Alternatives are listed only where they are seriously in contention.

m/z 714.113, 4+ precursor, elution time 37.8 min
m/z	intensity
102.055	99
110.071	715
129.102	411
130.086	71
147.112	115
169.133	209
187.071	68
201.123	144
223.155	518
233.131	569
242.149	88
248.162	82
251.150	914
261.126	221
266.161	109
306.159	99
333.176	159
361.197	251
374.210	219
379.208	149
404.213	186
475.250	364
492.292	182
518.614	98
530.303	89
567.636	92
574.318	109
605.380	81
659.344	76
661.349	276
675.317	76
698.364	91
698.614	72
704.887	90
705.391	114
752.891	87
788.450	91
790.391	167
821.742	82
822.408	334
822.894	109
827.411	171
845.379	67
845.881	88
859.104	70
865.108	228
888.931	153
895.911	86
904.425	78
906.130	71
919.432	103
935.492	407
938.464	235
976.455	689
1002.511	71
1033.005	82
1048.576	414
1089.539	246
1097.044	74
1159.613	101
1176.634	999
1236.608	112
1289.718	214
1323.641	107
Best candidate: M[Oxidation]LISSIKEKYPSHSFIGEESVAAGEK [very high]
PTMs: oxidation on M1 | Monoisotopic mass: 2852.4266 Da | Explained intensity: 44% | Cleavages seen: 16 of 25 | Protein: Inositol monophosphatase 1 (IMPA1, P29218) | Protein positions: 53-78 | Measured neutral mass: 2852.423 Da
Fragment annotation:
102.055 → imm E
110.071 → imm H
129.102 → y1-H2O
130.086 → y1-NH3
147.112 → y1
187.071 → internal-GE
201.123 → internal-IS
233.131 → a2
242.149 → internal-VAA
261.126 → b2
333.176 → y3
374.210 → b3
404.213 → y4
475.250 → y5
574.318 → y6
790.391 → y8
822.894 → y16²⁺
827.411 → y23³⁺
865.108 → y24³⁺
895.911 → y17-NH3²⁺
904.425 → y17²⁺
919.432 → y9
976.455 → y10
1089.539 → y11
1097.044 → b19²⁺
1236.608 → y12
1323.641 → y13
Looks chimeric with: HLQIIYEINQR, charge 2, m/z 713.89; its peaks: b2 251.150, b3 379.208, b4 492.292, y4 530.303, b5 605.380, y5 659.344, y6 822.408, y7 935.492, y8 1048.576, y9 1176.634, y10 1289.718

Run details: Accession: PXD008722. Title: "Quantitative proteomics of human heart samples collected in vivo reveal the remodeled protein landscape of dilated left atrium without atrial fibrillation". Taxon: Homo sapiens. The sample: material: right atrium biopsy; clinical group: mitral valve regurgitation; fraction: 3. The enzyme used for digestion was trypsin. Tandem mass spectra were obtained on Q Exactive by means of HCD fragmentation.